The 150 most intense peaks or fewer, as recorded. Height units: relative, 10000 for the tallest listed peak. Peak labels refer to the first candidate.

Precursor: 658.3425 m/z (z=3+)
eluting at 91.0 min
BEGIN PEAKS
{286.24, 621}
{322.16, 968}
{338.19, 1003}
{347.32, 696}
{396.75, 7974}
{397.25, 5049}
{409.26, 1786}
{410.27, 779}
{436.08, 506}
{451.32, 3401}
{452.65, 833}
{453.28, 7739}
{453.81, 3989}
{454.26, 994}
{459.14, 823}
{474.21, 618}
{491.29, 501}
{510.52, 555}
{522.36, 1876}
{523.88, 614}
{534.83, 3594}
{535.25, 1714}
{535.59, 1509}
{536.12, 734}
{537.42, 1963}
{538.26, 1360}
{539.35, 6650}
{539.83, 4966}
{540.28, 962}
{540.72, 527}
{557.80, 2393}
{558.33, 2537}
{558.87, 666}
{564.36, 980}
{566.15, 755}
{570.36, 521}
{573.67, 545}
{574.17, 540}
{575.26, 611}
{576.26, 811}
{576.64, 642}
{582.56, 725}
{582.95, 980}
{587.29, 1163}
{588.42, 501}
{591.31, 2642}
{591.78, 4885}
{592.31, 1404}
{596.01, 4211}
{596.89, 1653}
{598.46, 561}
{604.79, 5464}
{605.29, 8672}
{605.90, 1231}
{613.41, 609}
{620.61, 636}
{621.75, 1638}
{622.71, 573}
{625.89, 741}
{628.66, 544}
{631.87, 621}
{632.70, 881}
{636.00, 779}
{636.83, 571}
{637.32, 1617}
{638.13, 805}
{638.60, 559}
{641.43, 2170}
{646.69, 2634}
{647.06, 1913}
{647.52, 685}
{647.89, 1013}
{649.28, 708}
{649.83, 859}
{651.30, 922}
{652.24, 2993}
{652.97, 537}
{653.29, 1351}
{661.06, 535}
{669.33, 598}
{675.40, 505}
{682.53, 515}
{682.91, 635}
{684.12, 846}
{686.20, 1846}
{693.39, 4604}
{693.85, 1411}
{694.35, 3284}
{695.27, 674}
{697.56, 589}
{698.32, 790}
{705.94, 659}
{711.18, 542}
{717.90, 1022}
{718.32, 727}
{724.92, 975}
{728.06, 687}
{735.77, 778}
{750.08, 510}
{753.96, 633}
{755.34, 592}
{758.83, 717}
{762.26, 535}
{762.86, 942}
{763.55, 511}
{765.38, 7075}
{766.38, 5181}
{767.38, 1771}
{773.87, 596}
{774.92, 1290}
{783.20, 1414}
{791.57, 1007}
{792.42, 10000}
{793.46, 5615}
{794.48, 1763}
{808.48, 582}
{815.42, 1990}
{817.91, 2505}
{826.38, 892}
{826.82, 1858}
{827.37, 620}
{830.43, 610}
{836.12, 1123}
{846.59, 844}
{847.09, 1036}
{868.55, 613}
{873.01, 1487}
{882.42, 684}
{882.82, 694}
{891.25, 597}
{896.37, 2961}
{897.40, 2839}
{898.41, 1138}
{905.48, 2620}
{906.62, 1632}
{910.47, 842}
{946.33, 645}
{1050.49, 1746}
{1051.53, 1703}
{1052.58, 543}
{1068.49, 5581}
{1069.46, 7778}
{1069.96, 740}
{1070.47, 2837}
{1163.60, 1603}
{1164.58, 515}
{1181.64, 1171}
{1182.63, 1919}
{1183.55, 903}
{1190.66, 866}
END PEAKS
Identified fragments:
322.16,y2
409.26,y3
534.83,y9^2
535.25,b2
539.35,b8^2
591.78,y10^2
596.01,b9-18^2
605.29,b9^2
652.24,y5
693.39,b4
765.38,y6
792.42,b5
793.46,b5 M+1
826.38,b13^2
896.37,y7
905.48,b6
906.62,b6 M+1
1068.49,y9
Top candidate: (+304.21)-MVSAVLN(+0.98)GMLDQSFR (confidence 85%); else another sequence or form (confidence 15%)
Matched intensity: 30%
Cleavages seen: 9 of 14
Protein match: DNA-dependent protein kinase catalytic subunit (PRKDC, P78527)
Precursor neutral mass: 1972.006 Da

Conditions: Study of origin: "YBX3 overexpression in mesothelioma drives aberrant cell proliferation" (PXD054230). Species: Homo sapiens. The study examines changes in RNA-binding proteins in malignant pleural mesothelioma using orthogonal organic phase separation (OOPS). Interfaces (RNA-bound proteins) and inputs (total proteome) of three patient-derived mesothelioma cell lines and healthy primary control cells grown under standard conditions were TMT-multiplexed and analysed, with each deposited result covering all cell lines. Recorded for this sample: material: cultured cells; mixed conditions: mesothelioma patient-derived cell lines 7T, 8T, 13T and healthy primary control cells. Digestion protease: trypsin. Instrument: Orbitrap Fusion Lumos, CID. Expect fragment mass errors of up to 0.5 m/z.